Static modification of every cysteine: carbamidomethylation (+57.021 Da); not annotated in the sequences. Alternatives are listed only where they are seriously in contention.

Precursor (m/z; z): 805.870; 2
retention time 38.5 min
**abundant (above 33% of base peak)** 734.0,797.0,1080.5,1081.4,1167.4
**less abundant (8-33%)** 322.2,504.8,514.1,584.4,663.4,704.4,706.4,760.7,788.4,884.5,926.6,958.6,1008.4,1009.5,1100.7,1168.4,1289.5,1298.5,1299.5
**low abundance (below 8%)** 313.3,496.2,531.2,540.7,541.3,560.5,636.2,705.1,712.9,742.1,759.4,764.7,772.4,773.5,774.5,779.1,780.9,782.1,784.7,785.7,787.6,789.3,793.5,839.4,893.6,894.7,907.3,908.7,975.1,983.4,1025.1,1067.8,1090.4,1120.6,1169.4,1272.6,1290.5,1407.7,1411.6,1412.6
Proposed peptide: QALMSPGSCLEDFR
Certainty: very strong, 99%
Modifications: only the fixed ones; Chemical formula: C67H107N19O23S2; Calculated monoisotopic mass: 1609.7229 Da; Share of listed intensity explained: 56%; From protein: Collagen alpha-4(IV) chain (COL4A4, P53420); Protein's organism: Homo sapiens; Neutral mass: 1609.725 Da; Order taken from the database: Q1-A2, C9-D12, F13-R14
Peak annotations: {"322.2": "y2", "839.4": "y6", "926.6": "y7", "983.4": "y8", "1080.5": "y9", "1167.4": "y10", "584.4": "y10++", "1298.5": "y11", "1411.6": "y12", "706.4": "y12++", "313.3": "b3", "531.2": "b5", "772.4": "b8", "1289.5": "b12", "514.1": "b5-NH3", "1272.6": "b12-NH3", "797.0": "p-H2O++", "1081.4": "y9 M+1", "1168.4": "y10 M+1", "1290.5": "b12 M+1", "1299.5": "y11 M+1", "1412.6": "y12 M+1"}

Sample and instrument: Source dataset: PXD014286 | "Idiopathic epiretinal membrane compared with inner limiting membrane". The biological material was derived from Homo sapiens. The sample: material: epiretinal membrane; clinical group: idiopathic epiretinal membrane. The peptides come from proteins digested with trypsin. The instrument was Orbitrap Fusion, and the fragmentation method was CID. Fragment m/z values are accurate only to about 0.5.